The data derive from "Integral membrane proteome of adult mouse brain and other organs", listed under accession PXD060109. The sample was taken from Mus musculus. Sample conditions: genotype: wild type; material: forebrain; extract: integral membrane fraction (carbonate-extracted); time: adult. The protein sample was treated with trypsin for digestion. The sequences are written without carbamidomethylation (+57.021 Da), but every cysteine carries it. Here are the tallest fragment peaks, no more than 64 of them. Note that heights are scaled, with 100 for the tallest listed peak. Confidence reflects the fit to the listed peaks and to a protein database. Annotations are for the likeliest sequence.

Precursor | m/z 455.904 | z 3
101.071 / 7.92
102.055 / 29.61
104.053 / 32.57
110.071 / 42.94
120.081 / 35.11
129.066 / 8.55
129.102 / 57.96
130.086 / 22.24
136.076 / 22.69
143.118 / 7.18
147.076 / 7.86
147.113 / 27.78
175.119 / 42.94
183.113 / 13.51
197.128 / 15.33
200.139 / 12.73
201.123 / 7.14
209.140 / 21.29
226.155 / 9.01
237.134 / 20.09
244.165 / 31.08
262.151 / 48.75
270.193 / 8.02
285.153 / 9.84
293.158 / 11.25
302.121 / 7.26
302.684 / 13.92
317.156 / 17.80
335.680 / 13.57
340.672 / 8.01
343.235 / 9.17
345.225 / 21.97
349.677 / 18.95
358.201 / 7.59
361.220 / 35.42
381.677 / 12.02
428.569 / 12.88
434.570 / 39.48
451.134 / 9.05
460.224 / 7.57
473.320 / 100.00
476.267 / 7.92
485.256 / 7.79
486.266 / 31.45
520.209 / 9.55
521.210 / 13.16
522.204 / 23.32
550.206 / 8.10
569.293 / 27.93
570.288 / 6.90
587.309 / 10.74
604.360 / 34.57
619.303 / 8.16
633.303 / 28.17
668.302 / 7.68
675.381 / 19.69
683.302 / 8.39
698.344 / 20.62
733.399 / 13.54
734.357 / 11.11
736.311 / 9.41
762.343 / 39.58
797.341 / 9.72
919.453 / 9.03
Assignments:
147.113  y1 +K
473.320  y4 +GLR
604.360  y5 +M
302.684  y5^2
733.399  y6 +E
270.193  b2 +LR
486.266  b4 +SE
633.303  b5 +M[Oxidation]
317.156  b5^2
762.343  b6 +E
381.677  b6^2
129.102  y1-18
130.086  y1-17
200.139  y3-17^2
358.201  y6-18^2
698.344  b6-64
434.570  precursor-64^3
102.055  imm. E
104.053  imm. M
Interpretation: LRSEM[Oxidation]EMGLRK
Match probability: 0.99
PTMs: oxidation on M5
Formula: C55H100N18O18S2
Calculated monoisotopic mass: 1364.6904 Da
Bonds covered: 6 of 10
Protein match: Hexokinase-1 (Hk1, P17710)
Protein positions: 547-557
Taxon: Mus musculus
Observed mass: 1364.690 Da